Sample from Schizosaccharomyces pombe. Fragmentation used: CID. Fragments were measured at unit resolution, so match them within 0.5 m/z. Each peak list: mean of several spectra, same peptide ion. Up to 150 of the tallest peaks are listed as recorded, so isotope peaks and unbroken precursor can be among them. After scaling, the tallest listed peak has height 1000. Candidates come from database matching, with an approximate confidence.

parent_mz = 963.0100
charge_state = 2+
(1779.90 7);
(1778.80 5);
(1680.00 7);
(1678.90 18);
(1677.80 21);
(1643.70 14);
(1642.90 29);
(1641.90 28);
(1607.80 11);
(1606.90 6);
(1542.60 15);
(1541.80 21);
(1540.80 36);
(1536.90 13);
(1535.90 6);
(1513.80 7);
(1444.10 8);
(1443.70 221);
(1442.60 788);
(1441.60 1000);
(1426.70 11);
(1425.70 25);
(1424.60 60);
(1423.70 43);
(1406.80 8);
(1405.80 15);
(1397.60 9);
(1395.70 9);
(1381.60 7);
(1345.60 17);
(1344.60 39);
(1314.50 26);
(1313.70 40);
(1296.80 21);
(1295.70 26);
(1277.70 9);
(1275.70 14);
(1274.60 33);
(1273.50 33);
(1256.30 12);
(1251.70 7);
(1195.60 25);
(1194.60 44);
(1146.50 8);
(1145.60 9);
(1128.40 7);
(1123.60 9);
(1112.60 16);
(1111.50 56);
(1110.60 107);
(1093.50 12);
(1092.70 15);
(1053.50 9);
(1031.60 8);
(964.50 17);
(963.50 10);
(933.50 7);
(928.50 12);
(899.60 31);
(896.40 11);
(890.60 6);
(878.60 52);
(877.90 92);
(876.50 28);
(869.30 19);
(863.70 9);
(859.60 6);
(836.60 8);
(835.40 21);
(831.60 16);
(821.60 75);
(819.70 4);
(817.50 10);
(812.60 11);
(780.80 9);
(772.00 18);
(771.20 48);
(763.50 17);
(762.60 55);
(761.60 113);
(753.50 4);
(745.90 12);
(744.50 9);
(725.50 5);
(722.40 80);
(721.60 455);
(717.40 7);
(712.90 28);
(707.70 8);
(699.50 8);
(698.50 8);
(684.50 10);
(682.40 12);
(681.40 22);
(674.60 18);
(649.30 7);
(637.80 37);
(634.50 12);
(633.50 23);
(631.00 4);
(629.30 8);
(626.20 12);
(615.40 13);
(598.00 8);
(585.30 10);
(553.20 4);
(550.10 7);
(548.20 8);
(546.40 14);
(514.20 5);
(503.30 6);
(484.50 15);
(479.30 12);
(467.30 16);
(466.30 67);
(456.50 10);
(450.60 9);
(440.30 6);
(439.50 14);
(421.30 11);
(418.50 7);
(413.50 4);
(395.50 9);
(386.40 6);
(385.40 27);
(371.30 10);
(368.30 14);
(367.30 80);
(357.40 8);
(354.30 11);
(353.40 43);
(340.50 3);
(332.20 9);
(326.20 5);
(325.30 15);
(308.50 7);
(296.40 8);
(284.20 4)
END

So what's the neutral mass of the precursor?
With 1.00728 as the proton mass, (m/z − 1.00728) × 2 = 1924.005 Da.

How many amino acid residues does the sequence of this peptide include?
18 amino acid residues.

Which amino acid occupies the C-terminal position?
Lysine, written K.

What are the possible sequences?
AVITVPAYFSDSQRAATK (99%)

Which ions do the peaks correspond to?
1441.60 [y13+], 1442.60 [y13+ 13C], 721.60 [y13++], 761.60 [y7+], 1110.60 [y10+], 877.90 [y16++], 367.30 [b4-H2O+], 821.60 [y15++], 466.30 [b5-H2O+], 1424.60 [y13-NH3+], 1111.50 [y10+ 13C], 762.60 [y7+ 13C], 771.20 [y14++], 1423.70 [y13-H2O+], 1344.60 [y12+], 1540.80 [y14+], 1273.50 [y11+], 1274.60 [y11+ 13C], 1642.90 [y15+ 13C], 876.50 [y8+], 1641.90 [y15+], 385.40 [b4+], 1425.70 [y13-NH3+ 13C], 1541.80 [y14+ 13C], 1677.80 [b16+], 1678.90 [b16+ 13C], 1345.60 [y12+ 13C], 467.30 [b5-H2O+ 13C], 368.30 [b4-H2O+ 13C], 386.40 [b4+ 13C]

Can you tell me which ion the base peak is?
The signal at m/z 1441.60 is annotated y13+: the last 13 residues (PAYFSDSQRAATK), charge 1+.